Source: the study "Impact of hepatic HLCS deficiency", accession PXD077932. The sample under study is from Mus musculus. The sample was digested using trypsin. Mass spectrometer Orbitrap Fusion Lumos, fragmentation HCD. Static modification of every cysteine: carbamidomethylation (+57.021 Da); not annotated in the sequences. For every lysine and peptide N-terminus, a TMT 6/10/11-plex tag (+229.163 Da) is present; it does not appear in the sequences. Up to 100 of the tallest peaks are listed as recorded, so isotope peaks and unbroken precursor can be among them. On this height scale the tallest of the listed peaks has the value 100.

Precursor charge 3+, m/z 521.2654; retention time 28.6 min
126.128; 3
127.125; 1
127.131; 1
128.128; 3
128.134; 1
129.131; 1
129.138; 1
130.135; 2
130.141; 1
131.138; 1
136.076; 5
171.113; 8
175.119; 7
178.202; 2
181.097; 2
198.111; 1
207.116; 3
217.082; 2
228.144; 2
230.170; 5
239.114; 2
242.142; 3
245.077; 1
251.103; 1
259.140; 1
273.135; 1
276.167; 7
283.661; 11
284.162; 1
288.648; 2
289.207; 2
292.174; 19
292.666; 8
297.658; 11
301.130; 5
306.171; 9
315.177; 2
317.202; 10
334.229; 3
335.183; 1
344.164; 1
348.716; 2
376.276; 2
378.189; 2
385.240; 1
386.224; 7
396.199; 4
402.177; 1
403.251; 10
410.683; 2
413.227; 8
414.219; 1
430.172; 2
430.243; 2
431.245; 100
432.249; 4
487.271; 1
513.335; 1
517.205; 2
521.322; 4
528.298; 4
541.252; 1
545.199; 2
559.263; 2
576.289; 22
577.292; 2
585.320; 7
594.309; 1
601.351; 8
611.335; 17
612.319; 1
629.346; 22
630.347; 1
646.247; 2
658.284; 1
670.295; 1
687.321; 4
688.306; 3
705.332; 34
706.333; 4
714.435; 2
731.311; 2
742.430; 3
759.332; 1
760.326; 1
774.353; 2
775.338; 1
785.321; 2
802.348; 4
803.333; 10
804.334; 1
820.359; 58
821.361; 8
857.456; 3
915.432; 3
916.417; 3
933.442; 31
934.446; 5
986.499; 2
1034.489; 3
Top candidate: SNPTLN(+0.98)EYHTR, 0.99
PTMs: deamidation on N6; Chemical formula: C64[13C]4H105N18[15N]O23; Bonds covered: 10 of 10; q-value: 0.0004; Source protein: Apolipoprotein A-I (Apoa1, Q00623); Position in protein: 206-216; Taxon: Mus musculus; Order taken from the database: none
Fragment annotation:
mz,ion
126.128,tag reporter
127.125,tag reporter
127.131,tag reporter
128.128,tag reporter
128.134,tag reporter
129.131,tag reporter
129.138,tag reporter
130.135,tag reporter
130.141,tag reporter
131.138,tag reporter
136.076,Imm-Y
175.119,y1
198.111,y3-H2O 2+
207.116,y3 2+
217.082,int(N(+0.98)E-CO)
230.170,whole tag
239.114,int(HT)
245.077,int(N(+0.98)E)
259.140,y2-NH3
273.135,int(YH-CO)
276.167,y2
288.648,y4 2+
289.207,a1
301.130,int(YH)
317.202,b1
344.164,y5-H2O 2+
396.199,y3-NH3
402.177,int(YHT)
403.251,a2
410.683,y6 2+
413.227,y3
414.219,b2-NH3
430.172,int(EYH)
431.245,b2
432.249,b2 M+1
528.298,b3
545.199,int(N(+0.98)EYH)
559.263,y4-NH3
576.289,y4
577.292,y4 M+1
601.351,a4
611.335,b4-H2O
612.319,b4-NH3
629.346,b4
630.347,b4 M+1
687.321,y5-H2O
688.306,y5-NH3
705.332,y5
706.333,y5 M+1
714.435,a5
742.430,b5
802.348,y6-H2O
803.333,y6-NH3
804.334,y6-NH3 M+1
820.359,y6
821.361,y6 M+1
857.456,b6
915.432,y7-H2O
916.417,y7-NH3
933.442,y7
934.446,y7 M+1
986.499,b7
1034.489,y8